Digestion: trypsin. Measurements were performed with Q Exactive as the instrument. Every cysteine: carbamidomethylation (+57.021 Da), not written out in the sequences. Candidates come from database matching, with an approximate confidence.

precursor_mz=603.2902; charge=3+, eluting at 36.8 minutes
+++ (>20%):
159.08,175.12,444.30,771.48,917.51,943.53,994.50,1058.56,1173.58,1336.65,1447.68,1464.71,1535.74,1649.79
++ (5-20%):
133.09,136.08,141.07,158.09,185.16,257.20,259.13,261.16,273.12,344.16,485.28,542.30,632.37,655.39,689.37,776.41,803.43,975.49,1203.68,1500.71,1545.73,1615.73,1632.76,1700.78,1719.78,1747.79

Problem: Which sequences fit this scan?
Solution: ASNAQYDDGDVLDRLR (prob. 99%)

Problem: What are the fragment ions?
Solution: imm. Y (136.08); b2-H2O (141.07); y1-NH3 (158.09); y1 (175.12); b3 (273.12); b4 (344.16); y3 (444.30); y4-NH3 (542.30); y5-NH3 (655.39); y6 (771.48); y8 (943.53); y9 (1058.56); y10 (1173.58); y11 (1336.65); y12-NH3 (1447.68); y12 (1464.71); y13 (1535.74); b15-H2O (1615.73); y14-NH3 (1632.76); y14 (1649.79); y15-NH3 (1719.78)

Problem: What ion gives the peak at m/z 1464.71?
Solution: Peak at m/z 1464.71, assigned y12: the last 12 residues (QYDDGDVLDRLR), charge 1+.

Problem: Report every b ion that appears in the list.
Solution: b3 and b4.